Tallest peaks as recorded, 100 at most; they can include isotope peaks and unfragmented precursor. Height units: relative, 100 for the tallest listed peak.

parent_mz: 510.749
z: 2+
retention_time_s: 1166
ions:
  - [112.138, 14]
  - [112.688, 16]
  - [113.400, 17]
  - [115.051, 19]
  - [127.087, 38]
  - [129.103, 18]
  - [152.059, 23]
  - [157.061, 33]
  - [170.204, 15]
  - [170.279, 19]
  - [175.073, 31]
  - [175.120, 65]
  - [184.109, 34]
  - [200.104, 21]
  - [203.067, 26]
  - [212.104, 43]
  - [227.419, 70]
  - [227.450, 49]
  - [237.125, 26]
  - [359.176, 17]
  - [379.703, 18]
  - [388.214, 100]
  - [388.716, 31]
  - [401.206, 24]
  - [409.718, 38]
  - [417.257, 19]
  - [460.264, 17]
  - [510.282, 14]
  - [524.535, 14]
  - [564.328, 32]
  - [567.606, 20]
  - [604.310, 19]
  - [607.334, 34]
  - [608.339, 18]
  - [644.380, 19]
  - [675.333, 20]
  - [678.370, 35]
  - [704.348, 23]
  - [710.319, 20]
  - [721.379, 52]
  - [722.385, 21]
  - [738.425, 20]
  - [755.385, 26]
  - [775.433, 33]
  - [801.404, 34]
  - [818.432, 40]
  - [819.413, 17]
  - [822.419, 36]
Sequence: SDPNFK(carb)NR - highly likely
Modifications: carbamylation on K6
Molecular formula: C42H65N15O15
Theoretical neutral mass: 1019.4785 Da
Taxon: Homo sapiens
Neutral mass: 1019.483 Da
Order not shown by the fragments: S1-D2, K6-N7
Assigned peaks: y1 +R = 175.12, y3 +K(carb)N = 460.26, y4 +F = 607.33, y5 +N = 721.38, y6 +P = 818.43, y6²⁺ = 409.72, b2 +SD = 203.07, y5-NH3 = 704.35, y6-NH3 = 801.40, y6-NH3²⁺ = 401.21, a2 = 175.07, int(PNF) = 359.18, y4 13C = 608.34, y5 13C = 722.39

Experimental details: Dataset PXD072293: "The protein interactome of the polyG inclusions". Derived from Homo sapiens. Sample details: strain: HEK293T; material: cells; genotype: nuclear polyG-EGFP overexpression; treatment: transfection with polyG-EGFP plasmid; time: 48 hours post transfection; extract: purified sarcosyl-insoluble inclusion fraction. Cleavage enzyme: trypsin. Instrument used: timsTOF Pro. Fragmentation used: HCD.